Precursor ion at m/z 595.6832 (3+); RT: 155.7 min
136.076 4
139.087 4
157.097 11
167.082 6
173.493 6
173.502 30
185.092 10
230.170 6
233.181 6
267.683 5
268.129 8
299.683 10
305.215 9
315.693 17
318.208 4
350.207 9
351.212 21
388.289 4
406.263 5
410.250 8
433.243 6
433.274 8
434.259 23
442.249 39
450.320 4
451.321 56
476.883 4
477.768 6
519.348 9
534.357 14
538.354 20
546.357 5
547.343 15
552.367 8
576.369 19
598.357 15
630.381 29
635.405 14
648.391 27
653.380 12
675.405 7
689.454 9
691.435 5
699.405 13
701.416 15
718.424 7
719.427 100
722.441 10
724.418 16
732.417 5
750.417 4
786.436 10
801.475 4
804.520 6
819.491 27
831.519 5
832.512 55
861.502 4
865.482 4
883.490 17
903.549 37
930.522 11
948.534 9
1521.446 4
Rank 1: [TMTpro]-TIGIGDSIADSK[TMTpro], firm, 99%
Monoisotopic mass: 1784.0177 Da | Precursor mass error: +5.6 ppm | Bonds covered: 10 of 11 | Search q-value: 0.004 | Observed mass: 1784.028 Da | Peptide ends: one end was not made by the enzyme
Fragment ions: 451.321 y1, 819.491 y5-H2O, 538.354 y2, 576.369 b3, 724.418 y4, 653.380 y3, 930.522 b7-H2O, 948.534 b7, 305.215 intact tag, 689.454 b4, 519.348 b2, 410.250 y5-H2O++, 406.263 b1, 861.502 b6

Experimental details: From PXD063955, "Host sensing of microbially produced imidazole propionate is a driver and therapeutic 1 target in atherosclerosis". Organism of origin: Mus musculus. Digestion protease: trypsin. Note that the data were acquired on Orbitrap Fusion with HCD fragmentation.